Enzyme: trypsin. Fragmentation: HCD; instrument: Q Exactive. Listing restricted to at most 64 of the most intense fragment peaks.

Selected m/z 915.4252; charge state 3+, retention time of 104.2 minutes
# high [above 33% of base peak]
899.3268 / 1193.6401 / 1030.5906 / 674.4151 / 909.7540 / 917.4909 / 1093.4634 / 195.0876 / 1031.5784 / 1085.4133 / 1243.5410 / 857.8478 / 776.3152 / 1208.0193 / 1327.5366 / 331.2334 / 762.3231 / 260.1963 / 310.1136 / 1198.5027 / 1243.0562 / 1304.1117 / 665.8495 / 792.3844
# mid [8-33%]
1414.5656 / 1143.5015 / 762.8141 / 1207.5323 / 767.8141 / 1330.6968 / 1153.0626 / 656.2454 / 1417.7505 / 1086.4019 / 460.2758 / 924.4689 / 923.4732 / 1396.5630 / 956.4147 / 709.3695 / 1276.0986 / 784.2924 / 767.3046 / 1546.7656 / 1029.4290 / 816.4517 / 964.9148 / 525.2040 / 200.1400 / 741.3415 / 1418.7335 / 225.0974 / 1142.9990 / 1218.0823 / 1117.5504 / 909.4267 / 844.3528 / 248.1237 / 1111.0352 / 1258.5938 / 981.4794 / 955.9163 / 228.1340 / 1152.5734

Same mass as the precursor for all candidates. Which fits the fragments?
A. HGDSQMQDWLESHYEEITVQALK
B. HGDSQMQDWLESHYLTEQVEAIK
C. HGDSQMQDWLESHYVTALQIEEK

B, namely HGDSQMQDWLESHYLTEQVEAIK. The counts of b and y ions that match are 27 for A, 29 for B and 22 for C.

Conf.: 99%
Fragment matches: 899.3268 b8; 1193.6401 y10; 909.7540 p-17^3; 917.4909 y8; 1093.4634 b18^2; 195.0876 b2; 1085.4133 b9; 857.8478 b14^2; 776.3152 b13^2; 1327.5366 b11; 331.2334 y3; 260.1963 y2; 310.1136 b3; 1198.5027 b10; 1304.1117 y22^2; 665.8495 y11^2; 1414.5656 b12; 1143.5015 b19^2+i; 1207.5323 b20^2; 767.8141 b13-17^2; 1330.6968 y11; 656.2454 b6; 460.2758 y4; 923.4732 y15^2; 1396.5630 b12-18; 956.4147 b16-18^2+i; 709.3695 y12^2; 767.3046 b13-18^2; 1546.7656 y13; 1029.4290 b17^2; 816.4517 y7; 964.9148 b16^2; 525.2040 b5; 200.1400 internal QV-28; 225.0974 internal SH; 1142.9990 b19^2; 1218.0823 y20^2; 909.4267 p-18^3; 955.9163 b16-18^2; 228.1340 internal QV